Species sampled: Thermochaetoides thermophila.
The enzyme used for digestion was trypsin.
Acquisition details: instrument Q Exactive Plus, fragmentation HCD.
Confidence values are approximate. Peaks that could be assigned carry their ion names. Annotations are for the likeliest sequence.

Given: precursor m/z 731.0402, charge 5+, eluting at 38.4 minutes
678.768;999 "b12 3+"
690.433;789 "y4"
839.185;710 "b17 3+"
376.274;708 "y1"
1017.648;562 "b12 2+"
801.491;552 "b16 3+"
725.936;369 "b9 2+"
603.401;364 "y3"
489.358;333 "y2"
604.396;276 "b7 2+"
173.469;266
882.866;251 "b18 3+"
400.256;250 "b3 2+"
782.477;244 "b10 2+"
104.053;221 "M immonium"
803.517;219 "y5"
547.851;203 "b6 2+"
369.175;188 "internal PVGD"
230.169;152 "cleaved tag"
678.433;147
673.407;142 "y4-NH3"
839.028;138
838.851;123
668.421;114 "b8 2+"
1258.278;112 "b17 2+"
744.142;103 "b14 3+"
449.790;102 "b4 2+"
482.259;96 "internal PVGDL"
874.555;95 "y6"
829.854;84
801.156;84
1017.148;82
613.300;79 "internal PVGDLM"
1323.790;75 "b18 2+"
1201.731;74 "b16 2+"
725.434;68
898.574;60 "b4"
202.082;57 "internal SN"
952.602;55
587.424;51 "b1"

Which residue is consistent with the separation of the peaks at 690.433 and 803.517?
Spacing 113.084 -> leucine or isoleucine (L/I), residue mass 113.084.

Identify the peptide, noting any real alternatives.
(tmt)-K(tmt)PDVPVLQDLLK(tmt)PVGDLMMAISNIK(tmt), 0.99